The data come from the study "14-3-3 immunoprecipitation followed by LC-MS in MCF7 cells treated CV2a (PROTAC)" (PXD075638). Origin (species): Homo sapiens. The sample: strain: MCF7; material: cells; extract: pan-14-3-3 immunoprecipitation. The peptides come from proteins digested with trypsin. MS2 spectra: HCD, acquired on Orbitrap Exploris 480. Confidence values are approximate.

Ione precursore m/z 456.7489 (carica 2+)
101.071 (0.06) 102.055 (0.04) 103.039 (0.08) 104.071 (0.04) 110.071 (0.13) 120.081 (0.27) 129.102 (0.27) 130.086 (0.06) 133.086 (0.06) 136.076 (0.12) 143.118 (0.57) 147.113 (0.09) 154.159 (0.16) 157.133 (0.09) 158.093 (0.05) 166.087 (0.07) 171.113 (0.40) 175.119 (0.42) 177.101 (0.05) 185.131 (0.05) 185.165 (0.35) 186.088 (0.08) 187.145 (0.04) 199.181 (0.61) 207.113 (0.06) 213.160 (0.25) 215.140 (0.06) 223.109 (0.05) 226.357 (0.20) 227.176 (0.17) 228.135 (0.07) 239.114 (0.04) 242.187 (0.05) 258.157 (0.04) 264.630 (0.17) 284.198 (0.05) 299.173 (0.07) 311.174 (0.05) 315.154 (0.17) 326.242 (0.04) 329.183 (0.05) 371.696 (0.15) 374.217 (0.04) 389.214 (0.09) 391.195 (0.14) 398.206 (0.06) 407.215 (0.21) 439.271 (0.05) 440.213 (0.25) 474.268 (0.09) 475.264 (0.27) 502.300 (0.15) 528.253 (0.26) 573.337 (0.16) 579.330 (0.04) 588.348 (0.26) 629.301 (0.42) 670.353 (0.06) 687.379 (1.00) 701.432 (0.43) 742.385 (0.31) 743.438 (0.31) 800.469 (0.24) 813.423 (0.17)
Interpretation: VALTHSER (secure, 99%)
Chemical formula: C38H65N13O13 | Monoisotopic mass: 911.4825 Da | Precursor mass error: +0.8 ppm | Share of listed intensity explained: 34% | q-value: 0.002 | Organism: Homo sapiens | Precursor neutral mass: 911.483 Da | Peptide ends: one end was not made by the enzyme | Residues the ladder does not order: S6-E7
Peak identities:
  175.119 y1
  391.195 y3
  528.253 y4
  264.630 y4^2+
  629.301 y5
  315.154 y5^2+
  742.385 y6
  371.696 y6^2+
  813.423 y7
  407.215 y7^2+
  171.113 b2
  284.198 b3
  158.093 y1-17
  398.206 y7-18^2+
  143.118 a2
  102.055 imm. E
  110.071 imm. H